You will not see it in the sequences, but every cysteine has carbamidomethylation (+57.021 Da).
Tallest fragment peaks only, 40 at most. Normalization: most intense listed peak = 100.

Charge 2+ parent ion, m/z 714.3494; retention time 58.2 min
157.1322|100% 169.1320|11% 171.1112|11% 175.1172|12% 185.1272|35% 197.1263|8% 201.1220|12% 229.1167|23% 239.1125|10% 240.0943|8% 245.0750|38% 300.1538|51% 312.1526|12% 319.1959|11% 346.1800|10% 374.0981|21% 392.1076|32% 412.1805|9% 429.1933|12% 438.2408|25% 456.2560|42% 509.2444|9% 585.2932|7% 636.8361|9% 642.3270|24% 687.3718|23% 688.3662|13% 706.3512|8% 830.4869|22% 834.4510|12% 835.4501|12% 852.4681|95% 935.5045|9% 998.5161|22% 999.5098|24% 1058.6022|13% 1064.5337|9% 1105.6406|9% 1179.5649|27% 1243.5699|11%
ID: AIDEM(ox)PLWHTAK
ID confidence: firm
Also possible: n/a
Chemical formula: C64H98N16O19S
Explained intensity: 73%
Bonds covered: 7 of 11
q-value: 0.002
From protein: Plastocyanin-like domain-containing protein (NIDE3519, D8PIW7)
Residues: 466-477
Order not shown by the fragments: A1-I2, P6-L7, T10-K12
Fragment matches:
* 157.13 = a2
* 185.13 = b2
* 201.12 = y2-NH3
* 229.12 = int ID
* 239.11 = int HT
* 245.08 = int DE
* 300.15 = b3
* 319.20 = y3
* 374.10 = int DEM(ox)-H2O
* 392.11 = int DEM(ox)
* 429.19 = b4
* 438.24 = y4-H2O
* 456.26 = y4
* 642.33 = y5
* 834.45 = y7-H2O
* 835.45 = y7-H2O 13C
* 852.47 = y7
* 935.50 = y8-CH4SO
* 999.51 = y8
* 1179.56 = y10-CH4SO
* 1243.57 = y10

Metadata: The sample was taken from Nitrospira marina Nb-295. Sample conditions: strain: Nb-295; material: cells. Digestion protease: trypsin. Acquisition instrument: Q Exactive.